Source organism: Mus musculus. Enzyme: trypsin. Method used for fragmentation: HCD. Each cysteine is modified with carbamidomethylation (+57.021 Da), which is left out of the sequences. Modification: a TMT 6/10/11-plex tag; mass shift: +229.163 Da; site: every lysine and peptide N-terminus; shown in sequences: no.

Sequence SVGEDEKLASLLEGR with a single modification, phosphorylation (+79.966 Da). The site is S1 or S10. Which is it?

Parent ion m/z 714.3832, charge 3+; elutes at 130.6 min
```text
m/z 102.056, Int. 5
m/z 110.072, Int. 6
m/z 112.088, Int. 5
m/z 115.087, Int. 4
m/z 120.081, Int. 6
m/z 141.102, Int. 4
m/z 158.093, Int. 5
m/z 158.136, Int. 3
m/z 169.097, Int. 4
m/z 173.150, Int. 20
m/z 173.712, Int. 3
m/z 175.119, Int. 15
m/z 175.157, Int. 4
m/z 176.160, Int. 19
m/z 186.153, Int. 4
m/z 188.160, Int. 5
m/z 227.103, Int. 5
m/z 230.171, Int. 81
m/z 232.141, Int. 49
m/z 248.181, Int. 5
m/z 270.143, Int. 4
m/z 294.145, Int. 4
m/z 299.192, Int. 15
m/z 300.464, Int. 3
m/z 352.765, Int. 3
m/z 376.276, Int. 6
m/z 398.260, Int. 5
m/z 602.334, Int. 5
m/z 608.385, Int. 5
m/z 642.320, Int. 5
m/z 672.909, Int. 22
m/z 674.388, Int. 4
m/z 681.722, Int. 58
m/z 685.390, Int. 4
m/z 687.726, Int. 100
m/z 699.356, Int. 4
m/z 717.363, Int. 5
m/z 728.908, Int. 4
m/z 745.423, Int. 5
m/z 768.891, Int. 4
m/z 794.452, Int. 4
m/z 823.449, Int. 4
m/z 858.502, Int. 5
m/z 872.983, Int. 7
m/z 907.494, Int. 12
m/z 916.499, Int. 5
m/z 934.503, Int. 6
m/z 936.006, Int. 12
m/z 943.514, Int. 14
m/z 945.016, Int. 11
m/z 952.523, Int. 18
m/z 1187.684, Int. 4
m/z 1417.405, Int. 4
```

The residue carrying it is S1: S[Phospho]VGEDEKLASLLEGR. Putting the modification on S1 matches y10^2+ at 672.909, y8 at 858.502 and y14^2+ at 872.983; putting it on S10 does not.

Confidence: almost certain, 99%
Identified fragments:
230.171 cleaved tag
681.722 prec-H3PO4^3+
232.141 y2
672.909 y10^2+
175.119 y1
872.983 y14^2+
858.502 y8
608.385 y9^2+
642.320 b7^2+
112.088 imm. R-NH3
158.093 y1-NH3
745.423 y7
602.334 int(DEK)
102.056 imm. E
398.260 b2-H3PO4
823.449 y13^2+
674.388 y6
768.891 b10-H2O^2+
685.390 b9-H3PO4^2+
728.908 b10-H3PO4^2+
699.356 b5-H3PO4